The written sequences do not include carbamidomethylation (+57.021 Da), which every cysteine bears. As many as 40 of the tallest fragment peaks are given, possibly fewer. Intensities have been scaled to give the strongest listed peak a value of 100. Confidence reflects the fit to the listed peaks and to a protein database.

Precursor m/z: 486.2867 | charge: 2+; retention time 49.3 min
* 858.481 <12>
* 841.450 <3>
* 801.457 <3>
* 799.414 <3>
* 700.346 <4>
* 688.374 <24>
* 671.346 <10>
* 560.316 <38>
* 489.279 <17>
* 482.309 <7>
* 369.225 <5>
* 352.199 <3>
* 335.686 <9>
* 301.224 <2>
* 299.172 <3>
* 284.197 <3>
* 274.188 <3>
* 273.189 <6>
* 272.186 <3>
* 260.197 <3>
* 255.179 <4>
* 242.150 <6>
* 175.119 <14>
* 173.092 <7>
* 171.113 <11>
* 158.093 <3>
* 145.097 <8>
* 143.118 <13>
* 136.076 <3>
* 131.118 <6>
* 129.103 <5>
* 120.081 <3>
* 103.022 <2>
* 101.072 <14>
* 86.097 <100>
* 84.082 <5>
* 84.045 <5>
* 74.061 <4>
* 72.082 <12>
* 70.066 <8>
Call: LGLQASQVR
Certainty: 0.99
Runners-up: nothing close
Formula: C41H74N14O13; Mass error: +2.9 ppm; Share of listed intensity explained: 77%; Bond coverage: 7 of 8; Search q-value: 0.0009; Order not shown by the fragments: S6-Q7
Explained peaks: V immonium (72.082), Q-NH3 immonium (84.045), L/I immonium (86.097), Q immonium (101.072), a2+ (143.118), y1-NH3+ (158.093), b2+ (171.113), y1+ (175.119), int. LQ (242.150), y2+ (274.188), b3+ (284.197), int. GLQ (299.172), y6-H2O++ (335.686), y4+ (489.279), y5+ (560.316), y6-NH3+ (671.346), y6+ (688.374), y7+ (801.457), y8-NH3+ (841.450), y8+ (858.481)

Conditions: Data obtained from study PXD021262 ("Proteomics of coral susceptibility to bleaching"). The sample: organism: Montipora capitata; material: coral tissue and skeletal matrix. The peptides come from proteins digested with trypsin. Instrument used: Q Exactive. Fragmentation used: HCD.